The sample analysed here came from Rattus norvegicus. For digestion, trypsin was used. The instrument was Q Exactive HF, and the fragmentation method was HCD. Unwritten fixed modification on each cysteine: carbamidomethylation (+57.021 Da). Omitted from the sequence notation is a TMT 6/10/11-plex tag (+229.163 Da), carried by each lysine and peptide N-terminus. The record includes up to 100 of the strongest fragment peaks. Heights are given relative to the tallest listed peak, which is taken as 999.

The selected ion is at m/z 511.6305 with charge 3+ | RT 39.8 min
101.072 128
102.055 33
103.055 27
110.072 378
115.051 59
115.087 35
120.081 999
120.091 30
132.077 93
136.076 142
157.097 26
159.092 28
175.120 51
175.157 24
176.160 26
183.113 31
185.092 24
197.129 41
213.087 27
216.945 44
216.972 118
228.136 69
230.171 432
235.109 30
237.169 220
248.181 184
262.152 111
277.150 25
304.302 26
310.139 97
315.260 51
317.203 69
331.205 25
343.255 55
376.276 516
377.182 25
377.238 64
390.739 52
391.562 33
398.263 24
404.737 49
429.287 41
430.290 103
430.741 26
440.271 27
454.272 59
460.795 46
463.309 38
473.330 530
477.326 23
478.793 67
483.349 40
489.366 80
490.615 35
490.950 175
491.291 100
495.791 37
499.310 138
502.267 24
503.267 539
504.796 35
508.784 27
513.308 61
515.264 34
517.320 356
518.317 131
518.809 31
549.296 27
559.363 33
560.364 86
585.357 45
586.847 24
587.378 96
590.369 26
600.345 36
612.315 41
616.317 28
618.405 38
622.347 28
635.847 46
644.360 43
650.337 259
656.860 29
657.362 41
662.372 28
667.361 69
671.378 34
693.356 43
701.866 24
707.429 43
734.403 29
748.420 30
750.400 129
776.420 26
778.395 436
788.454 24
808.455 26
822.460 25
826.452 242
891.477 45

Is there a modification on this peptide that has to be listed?
No, none to report.

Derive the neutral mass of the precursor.
Taking the proton mass 1.00728 off the m/z and then multiplying by 3 gives 1531.870 Da.

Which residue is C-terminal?
Lysine, symbol K.

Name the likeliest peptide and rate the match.
1. SISPPDFSPK | 99%

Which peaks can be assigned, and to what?
120.081 (imm(F)), 230.171 (cleaved tag), 237.169 (y2++), 310.139 (int. PPD), 317.203 (b1+), 376.276 (y1+), 430.290 (b2+), 473.330 (y2+), 499.310 (b3-H2O+), 508.784 (y7++), 517.320 (b3+), 560.364 (y3+), 707.429 (y4+), 822.460 (y5+), 826.452 (b6+)

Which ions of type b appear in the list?
b1, b2, b3 and b6.